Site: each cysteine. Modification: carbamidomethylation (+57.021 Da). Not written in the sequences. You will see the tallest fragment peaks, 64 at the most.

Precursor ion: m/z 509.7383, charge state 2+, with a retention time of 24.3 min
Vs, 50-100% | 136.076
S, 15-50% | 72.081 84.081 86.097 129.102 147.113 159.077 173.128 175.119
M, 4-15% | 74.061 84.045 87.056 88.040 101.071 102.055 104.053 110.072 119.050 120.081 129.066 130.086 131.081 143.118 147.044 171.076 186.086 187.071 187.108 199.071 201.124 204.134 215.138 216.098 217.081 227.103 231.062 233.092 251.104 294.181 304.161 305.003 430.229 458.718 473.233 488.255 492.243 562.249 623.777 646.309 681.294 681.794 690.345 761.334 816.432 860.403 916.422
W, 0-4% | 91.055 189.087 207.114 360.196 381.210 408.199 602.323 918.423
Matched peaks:
* 147.113 = y1+
* 204.134 = y2+
* 430.229 = y4+
* 646.309 = y6+
* 761.334 = y7+
* 860.403 = y8+
* 159.077 = b2+
* 129.102 = y1-H2O+
* 130.086 = y1-NH3+
* 187.108 = y2-NH3+
* 131.081 = a2+
* 72.081 = immonium V
* 74.061 = immonium T
* 84.045 = immonium E-H2O
* 84.081 = immonium K-NH3
* 88.040 = immonium D
* 102.055 = immonium E
Potential peptides:
- SAVDTDPEGK - very high
Modified residues: none; Elemental formula: C41H67N11O19; Calculated monoisotopic mass: 1017.4615 Da; Precursor error: +0.6 ppm; Bonds covered: 6 of 9; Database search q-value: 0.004; Order not shown by the fragments: S1-A2, T5-D6, P7-E8

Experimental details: Digestion protease: trypsin. Instrument and fragmentation method: Q Exactive HF-X, HCD.